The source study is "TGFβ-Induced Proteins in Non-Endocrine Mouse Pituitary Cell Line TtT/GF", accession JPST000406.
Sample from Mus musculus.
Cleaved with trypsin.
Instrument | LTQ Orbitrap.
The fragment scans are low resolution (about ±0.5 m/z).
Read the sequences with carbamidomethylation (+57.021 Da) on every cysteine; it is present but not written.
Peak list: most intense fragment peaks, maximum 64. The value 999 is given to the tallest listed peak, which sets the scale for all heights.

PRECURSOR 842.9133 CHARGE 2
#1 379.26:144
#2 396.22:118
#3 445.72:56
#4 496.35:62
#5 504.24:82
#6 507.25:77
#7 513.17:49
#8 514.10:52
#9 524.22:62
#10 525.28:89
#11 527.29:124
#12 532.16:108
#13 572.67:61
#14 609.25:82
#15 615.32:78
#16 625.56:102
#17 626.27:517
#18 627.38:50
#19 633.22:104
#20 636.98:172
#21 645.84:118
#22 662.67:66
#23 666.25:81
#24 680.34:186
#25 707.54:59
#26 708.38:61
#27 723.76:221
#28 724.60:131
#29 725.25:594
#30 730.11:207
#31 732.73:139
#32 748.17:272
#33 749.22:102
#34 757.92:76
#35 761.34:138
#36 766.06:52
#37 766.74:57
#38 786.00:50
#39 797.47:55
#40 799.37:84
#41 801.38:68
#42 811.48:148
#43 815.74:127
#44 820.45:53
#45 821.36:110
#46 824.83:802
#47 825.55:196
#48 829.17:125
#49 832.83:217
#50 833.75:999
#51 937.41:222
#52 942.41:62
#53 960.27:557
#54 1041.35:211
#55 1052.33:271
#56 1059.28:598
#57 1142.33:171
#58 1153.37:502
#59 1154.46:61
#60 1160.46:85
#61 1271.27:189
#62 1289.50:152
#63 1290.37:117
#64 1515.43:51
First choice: YGSSHTDVIVTENEK[+6.0201] (99%)
Mods: a heavy SILAC label on K15
Monoisotopic mass: 1683.8047 Da
Error: +4.3 ppm
Share of listed intensity explained: 68%
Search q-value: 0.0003
Protein match: Delta-1-pyrroline-5-carboxylate synthase (Aldh18a1, Q9Z110)
Order not fixed by the main ion series: V8-I9, N13-E14
Assignments: y3 = 396.22; a5 = 504.24; y4-H2O = 507.25; b5-H2O = 514.10; y4 = 525.28; b5 = 532.16; y5-NH3 = 609.25; b6-H2O = 615.32; y5 = 626.27; y5 isotope = 627.38; b6 = 633.22; y11++ = 645.84; y12-H2O++ = 680.34; y6-NH3 = 708.38; y6 = 725.25; b7-H2O = 730.11; y13++ = 732.73; b7 = 748.17; b7 isotope = 749.22; y14++ = 761.34; b14++ = 766.74; y7-H2O = 820.45; y7-NH3 = 821.36; b8-H2O = 829.17; precursor-H2O++ = 833.75; y8 = 937.41; b9-H2O = 942.41; b9 = 960.27; b10-H2O = 1041.35; y9 = 1052.33; b10 = 1059.28; b11-H2O = 1142.33; y10 = 1153.37; y10 isotope = 1154.46; b11 = 1160.46; b12 = 1289.50; b14-NH3 = 1515.43